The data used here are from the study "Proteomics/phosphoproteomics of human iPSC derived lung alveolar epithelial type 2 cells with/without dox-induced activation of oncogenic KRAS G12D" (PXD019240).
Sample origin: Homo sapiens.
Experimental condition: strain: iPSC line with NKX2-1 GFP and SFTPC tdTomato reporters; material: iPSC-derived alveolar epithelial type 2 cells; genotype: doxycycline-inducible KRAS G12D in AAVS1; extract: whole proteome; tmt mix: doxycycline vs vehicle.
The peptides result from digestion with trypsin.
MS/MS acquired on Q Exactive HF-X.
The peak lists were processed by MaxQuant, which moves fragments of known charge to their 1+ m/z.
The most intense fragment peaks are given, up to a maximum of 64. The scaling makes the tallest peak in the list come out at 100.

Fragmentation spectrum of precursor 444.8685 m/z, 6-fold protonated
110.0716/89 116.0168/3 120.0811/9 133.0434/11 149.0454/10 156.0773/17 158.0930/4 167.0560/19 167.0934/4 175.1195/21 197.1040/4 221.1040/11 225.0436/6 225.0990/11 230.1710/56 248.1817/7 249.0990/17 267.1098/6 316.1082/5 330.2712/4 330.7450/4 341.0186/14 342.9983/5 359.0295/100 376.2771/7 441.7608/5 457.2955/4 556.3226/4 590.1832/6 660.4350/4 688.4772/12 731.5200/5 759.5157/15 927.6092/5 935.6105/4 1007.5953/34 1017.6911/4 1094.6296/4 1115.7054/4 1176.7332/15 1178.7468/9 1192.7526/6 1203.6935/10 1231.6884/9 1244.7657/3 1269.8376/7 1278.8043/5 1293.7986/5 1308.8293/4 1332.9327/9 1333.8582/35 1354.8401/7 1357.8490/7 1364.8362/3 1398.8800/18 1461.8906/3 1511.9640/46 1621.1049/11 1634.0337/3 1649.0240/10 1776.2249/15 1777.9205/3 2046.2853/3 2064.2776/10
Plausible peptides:
1) (tmt)-TK(tmt)FGDSHHSHAGGHC(cam)GGC(cam)C(cam)H (90%)
Precursor mass error: -0.8 ppm
Residues the ladder does not order: T1-K2, F3-D5, H8-G13, H14-C15, G16-C18
Identified fragments: 110.0716 [imm H], 120.0811 [imm F], 133.0434 [imm C(cam)], 156.0773 [y1], 230.1710 [cleaved tag], 316.1082 [y2], 590.1832 [y5], 688.4772 [b2], 1007.5953 [b5], 1094.6296 [b6], 1203.6935 [a7], 1231.6884 [b7], 1777.9205 [b13]